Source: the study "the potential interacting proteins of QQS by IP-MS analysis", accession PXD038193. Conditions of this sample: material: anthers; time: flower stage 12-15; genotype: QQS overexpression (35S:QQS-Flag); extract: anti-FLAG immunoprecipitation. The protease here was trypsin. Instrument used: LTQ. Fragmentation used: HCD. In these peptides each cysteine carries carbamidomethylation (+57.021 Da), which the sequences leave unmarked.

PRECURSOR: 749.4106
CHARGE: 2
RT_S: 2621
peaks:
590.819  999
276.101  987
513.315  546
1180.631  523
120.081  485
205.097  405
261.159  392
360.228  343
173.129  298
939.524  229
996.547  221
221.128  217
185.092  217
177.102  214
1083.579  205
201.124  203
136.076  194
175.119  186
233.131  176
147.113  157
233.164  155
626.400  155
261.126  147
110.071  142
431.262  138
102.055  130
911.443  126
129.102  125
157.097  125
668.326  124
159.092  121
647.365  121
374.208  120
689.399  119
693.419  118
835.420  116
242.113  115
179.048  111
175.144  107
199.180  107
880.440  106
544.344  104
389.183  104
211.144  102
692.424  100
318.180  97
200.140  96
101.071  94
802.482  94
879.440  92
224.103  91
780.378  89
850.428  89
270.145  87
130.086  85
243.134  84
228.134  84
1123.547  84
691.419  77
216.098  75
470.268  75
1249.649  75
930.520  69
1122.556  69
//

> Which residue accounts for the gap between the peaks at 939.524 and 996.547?
The two peaks differ by 57.023; this matches glycine (G), residue mass 57.021.

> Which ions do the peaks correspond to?
y1 +R at 175.119; y4 +PIQ at 513.315; y5 +I at 626.400; y8 +PSE at 939.524; y8²⁺ at 470.268; y9 +G at 996.547; y10 +S at 1083.579; y11 +P at 1180.631; y11²⁺ at 590.819; y12²⁺ +L at 647.365; b2 +GF at 205.097; b3 +L at 318.180; a2 at 177.102; internal PSG-H2O at 224.103; internal PSG at 242.113; immonium Q at 101.071; immonium E at 102.055; immonium F at 120.081

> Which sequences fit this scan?
GFLPSGPSEIPIQR
Confidence in the match: very strong

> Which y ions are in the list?
y1, y4, y5, y8, y9, y10, y11 and y12.

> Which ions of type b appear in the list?
b2 and b3.